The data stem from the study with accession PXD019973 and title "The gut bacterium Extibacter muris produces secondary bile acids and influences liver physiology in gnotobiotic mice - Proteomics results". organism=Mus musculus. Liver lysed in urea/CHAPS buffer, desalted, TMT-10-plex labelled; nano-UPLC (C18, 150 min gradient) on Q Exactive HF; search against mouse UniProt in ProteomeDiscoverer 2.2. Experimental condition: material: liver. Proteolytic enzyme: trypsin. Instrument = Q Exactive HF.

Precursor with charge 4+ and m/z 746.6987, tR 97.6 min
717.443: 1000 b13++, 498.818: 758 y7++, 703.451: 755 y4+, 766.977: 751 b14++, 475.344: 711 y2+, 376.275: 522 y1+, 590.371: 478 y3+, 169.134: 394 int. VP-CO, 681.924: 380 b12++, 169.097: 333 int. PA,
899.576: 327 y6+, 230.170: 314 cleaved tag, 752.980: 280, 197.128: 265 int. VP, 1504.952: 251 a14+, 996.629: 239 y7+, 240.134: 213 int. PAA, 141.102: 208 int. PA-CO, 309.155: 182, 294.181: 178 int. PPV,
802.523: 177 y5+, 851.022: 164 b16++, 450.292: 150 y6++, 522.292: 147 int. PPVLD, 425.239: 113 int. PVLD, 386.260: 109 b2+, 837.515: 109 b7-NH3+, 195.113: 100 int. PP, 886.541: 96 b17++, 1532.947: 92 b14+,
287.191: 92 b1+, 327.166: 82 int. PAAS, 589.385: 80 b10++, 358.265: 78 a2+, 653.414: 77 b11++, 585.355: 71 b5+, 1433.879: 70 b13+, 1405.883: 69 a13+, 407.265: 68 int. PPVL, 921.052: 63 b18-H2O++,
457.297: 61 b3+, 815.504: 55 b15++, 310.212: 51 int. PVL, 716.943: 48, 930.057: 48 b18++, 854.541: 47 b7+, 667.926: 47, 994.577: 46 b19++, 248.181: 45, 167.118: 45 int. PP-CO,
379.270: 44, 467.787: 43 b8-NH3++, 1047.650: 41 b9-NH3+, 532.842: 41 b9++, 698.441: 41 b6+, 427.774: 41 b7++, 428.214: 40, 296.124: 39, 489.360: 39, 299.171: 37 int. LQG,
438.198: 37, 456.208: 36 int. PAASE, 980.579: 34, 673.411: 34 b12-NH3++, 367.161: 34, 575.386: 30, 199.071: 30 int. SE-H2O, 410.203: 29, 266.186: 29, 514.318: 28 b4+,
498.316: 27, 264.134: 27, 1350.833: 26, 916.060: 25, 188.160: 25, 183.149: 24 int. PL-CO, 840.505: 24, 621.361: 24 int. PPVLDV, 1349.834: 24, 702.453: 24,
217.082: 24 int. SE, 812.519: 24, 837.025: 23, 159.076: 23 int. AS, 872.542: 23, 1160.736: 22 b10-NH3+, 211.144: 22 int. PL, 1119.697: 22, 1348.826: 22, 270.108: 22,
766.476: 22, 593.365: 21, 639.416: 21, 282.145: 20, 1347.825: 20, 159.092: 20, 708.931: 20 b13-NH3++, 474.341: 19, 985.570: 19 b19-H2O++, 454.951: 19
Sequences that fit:
- [+229.1629]-GVAGALRPLLQGAVPAASEPPVLDVK[+229.1629] (0.99)
PTMs: a TMT 6/10/11-plex tag on the N-terminus and a TMT 6/10/11-plex tag on K26; Calculated monoisotopic mass: 2982.7636 Da; Share of listed intensity explained: 88%; Cleavages seen: 24 of 25; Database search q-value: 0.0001; Protein match: Cytochrome b-c1 complex subunit Rieske, mitochondrial (Uqcrfs1, Q9CR68); Residues: 21-46; Precursor neutral mass: 2982.766 Da